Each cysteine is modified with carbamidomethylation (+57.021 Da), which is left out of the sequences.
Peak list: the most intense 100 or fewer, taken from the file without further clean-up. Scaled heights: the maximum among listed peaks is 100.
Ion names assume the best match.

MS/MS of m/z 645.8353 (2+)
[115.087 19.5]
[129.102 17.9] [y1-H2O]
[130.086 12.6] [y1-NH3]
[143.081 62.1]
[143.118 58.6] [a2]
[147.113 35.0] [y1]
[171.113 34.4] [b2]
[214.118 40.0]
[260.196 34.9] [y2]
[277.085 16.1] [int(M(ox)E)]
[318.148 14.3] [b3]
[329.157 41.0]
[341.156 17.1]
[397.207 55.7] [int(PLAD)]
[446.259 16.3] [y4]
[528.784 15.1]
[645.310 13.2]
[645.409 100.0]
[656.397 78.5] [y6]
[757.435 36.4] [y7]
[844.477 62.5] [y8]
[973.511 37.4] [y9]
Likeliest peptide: GLM(ox)ESTPLADIK, 99%
Mods: oxidation on M3
Calculated monoisotopic mass: 1289.6537 Da
Precursor error: +1.8 ppm
Share of listed intensity explained: 62%
Bonds covered: 8 of 11
Stretches of unproven order: G1-L2, P7-L8, A9-D10

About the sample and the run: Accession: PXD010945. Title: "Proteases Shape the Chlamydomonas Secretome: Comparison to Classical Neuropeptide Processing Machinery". This sample is of Chlamydomonas reinhardtii origin. The sample: material: soluble secretome of mating gametes; extract: SDS-PAGE gel slice, tryptic digest. Protein digestion was performed with trypsin. MS instrument: Orbitrap Fusion.